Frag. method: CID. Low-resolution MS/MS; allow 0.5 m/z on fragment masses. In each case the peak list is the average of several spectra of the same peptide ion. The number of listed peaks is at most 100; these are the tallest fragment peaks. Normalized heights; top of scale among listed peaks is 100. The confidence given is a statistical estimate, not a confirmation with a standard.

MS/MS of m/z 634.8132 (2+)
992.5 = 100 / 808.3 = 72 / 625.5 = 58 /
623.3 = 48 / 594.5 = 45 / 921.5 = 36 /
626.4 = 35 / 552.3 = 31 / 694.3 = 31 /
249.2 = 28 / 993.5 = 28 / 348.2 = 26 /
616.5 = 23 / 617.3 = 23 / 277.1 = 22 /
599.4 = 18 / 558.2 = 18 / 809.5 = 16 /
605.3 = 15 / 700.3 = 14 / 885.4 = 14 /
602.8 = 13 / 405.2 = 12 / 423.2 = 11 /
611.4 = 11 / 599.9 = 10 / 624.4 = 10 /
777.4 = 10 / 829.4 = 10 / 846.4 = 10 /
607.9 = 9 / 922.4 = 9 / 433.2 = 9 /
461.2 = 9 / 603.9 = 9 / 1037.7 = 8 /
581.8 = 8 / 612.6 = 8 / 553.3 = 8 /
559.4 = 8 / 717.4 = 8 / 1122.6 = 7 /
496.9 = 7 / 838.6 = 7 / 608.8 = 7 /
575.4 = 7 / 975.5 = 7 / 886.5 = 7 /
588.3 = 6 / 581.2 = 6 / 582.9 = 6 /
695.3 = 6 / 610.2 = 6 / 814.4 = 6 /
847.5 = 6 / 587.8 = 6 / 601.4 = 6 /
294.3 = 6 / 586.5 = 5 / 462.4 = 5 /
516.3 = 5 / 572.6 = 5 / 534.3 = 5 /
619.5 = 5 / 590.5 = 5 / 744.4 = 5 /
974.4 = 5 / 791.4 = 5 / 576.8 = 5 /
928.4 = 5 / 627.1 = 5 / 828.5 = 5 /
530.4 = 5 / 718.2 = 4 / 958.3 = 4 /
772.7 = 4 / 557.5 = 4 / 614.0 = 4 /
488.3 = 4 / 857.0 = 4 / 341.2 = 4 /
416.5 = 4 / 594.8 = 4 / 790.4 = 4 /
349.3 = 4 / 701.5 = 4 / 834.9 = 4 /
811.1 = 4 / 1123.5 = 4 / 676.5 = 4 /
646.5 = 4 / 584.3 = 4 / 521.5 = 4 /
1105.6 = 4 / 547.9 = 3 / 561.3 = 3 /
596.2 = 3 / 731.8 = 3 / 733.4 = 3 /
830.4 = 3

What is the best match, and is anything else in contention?
YLALNAAEEM(ox)K [99%]

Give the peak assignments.
249.2 is a2; 277.1 is b2 or y2-NH3; 294.3 is y2; 348.2 is b3; 423.2 is y3; 433.2 is a4; 461.2 is b4 or y8 2+; 534.3 is y4-H2O; 552.3 is y4; 575.4 is b5; 605.3 is y5-H2O; 623.3 is y5; 624.4 is y5 iso1; 625.5 is prec-H2O 2+; 646.5 is b6; 694.3 is y6; 695.3 is y6 iso1; 700.3 is b7-NH3; 717.4 is b7; 790.4 is y7-H2O; 808.3 is y7; 828.5 is b8-H2O; 829.4 is b8-NH3; 830.4 is b8-NH3 iso1; 846.4 is b8; 847.5 is b8 iso1; 921.5 is y8; 922.4 is y8 iso1; 992.5 is y9; 993.5 is y9 iso1; 1105.6 is y10; 1122.6 is b10; 1123.5 is b10 iso1

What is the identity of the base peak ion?
Peak m/z 992.5 -> y9: the last 9 residues (ALNAAEEMK), charge 1+.

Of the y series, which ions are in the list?
y2, y3, y4, y5, y6, y7, y8, y9 and y10.

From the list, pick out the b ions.
b3, b5, b6, b7, b8 and b10.

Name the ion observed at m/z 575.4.
The m/z 575.4 peak is b5, meaning the first 5 residues (YLALN), charge 1+.